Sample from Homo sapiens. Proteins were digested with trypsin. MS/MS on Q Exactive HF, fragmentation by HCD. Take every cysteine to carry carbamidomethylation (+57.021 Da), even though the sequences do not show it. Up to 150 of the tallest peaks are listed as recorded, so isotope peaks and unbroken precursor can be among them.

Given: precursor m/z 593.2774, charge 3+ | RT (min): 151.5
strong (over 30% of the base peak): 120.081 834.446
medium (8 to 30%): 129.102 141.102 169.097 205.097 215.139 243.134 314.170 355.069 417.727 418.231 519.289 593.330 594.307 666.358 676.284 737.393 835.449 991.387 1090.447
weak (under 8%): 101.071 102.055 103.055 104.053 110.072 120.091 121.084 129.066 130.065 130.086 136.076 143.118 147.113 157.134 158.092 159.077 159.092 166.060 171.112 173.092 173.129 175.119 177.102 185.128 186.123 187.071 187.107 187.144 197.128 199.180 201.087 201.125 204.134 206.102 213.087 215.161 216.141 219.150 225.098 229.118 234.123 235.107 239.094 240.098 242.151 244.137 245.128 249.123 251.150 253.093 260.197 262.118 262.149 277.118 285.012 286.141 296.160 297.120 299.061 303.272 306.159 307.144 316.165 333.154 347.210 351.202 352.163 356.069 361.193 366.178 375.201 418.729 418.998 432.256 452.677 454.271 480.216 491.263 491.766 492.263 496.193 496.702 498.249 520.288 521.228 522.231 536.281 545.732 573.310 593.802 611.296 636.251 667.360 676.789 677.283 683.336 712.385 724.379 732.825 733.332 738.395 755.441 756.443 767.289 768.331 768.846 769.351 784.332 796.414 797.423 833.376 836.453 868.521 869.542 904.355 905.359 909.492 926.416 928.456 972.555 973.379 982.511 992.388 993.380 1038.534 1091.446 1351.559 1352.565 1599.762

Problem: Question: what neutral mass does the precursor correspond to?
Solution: 1776.810 Da = 3 × (m/z − 1.00728).

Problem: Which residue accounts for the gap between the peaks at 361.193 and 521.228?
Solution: They sit 160.035 apart, and that matches cysteine (C) with carbamidomethylation (residue mass 160.031).

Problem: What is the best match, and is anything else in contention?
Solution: IEALGGFVSHMDCWR [0.99]

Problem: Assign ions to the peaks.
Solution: imm. E = 102.055, imm. M = 104.053, imm. H = 110.072, imm. F = 120.081, imm. F isotope = 121.084, y1-NH3 = 158.092, imm. W = 159.092, y1 = 175.119, a2 = 215.139, a2 isotope = 216.141, internal-ALG = 242.151, b2 = 243.134, b2 isotope = 244.137, internal-GGF = 262.118, b3-H2O = 296.160, b3 = 314.170, y2 = 361.193, internal-LGGF = 375.201, y6 2+ = 452.677, y7 2+ = 496.193, y3 = 521.228, y3 isotope = 522.231, y8 2+ = 545.732, y4 = 636.251, y11 2+ = 676.284, y11 2+ isotope = 676.789, y12 2+ = 732.825, y12 2+ isotope = 733.332, y5 = 767.289, y13 2+ = 768.331, y6 = 904.355, y6 isotope = 905.359, y7-H2O = 973.379, y7 = 991.387, y7 isotope = 992.388, y8 = 1090.447, y8 isotope = 1091.446, y11 = 1351.559, y11 isotope = 1352.565
Probably co-isolated: FGFPAFSGISR, charge 2, m/z 593.31; its peaks: b2 = 205.097, y2 = 262.149, b3 = 352.163, y4 = 432.256, y5 = 519.289, y6 = 666.358, y7 = 737.393, y8 = 834.446, y10 = 1038.534